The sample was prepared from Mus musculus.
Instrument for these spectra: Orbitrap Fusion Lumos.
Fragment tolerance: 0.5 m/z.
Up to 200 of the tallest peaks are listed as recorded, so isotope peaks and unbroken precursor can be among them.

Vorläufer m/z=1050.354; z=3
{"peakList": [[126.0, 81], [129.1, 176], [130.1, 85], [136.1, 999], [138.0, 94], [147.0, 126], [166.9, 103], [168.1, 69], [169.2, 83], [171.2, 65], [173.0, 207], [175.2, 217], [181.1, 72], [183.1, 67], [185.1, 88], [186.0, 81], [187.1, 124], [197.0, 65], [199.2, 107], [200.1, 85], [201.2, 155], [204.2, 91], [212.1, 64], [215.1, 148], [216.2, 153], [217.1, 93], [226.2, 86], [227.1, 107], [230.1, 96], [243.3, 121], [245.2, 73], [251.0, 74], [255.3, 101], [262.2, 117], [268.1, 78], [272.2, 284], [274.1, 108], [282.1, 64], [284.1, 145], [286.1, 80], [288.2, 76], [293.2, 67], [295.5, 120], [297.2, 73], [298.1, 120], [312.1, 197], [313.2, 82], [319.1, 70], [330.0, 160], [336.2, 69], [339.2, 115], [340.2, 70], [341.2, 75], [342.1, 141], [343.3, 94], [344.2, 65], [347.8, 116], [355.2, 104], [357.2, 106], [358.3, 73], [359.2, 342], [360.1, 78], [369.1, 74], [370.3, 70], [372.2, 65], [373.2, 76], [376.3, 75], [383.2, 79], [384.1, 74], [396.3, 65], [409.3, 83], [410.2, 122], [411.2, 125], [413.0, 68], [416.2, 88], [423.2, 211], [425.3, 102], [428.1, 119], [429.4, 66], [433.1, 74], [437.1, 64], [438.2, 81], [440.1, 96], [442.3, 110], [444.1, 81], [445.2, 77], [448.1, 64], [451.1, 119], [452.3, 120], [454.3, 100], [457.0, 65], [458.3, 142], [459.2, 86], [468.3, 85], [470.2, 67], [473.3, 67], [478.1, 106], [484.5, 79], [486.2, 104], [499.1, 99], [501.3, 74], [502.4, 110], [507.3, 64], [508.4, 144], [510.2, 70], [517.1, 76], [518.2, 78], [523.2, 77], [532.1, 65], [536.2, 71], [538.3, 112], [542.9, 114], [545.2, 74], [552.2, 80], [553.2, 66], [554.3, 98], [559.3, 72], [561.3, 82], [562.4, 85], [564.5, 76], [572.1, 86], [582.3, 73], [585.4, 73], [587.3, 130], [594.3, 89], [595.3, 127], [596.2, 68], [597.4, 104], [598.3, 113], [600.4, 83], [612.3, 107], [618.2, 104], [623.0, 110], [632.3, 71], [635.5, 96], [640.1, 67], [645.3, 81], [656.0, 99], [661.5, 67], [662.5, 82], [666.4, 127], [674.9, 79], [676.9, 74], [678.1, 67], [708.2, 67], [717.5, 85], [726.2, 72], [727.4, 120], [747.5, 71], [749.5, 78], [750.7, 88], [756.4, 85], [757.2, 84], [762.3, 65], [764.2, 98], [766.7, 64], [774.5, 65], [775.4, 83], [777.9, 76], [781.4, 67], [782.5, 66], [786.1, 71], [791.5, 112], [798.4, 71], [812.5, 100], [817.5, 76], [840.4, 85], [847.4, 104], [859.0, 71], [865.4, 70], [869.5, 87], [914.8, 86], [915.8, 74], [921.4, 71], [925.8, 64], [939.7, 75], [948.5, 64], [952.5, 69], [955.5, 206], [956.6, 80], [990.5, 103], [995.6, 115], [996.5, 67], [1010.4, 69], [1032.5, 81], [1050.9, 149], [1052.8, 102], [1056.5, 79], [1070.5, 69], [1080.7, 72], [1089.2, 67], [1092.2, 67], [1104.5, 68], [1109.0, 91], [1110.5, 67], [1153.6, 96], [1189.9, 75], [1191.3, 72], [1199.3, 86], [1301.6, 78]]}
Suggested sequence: no peptide assigned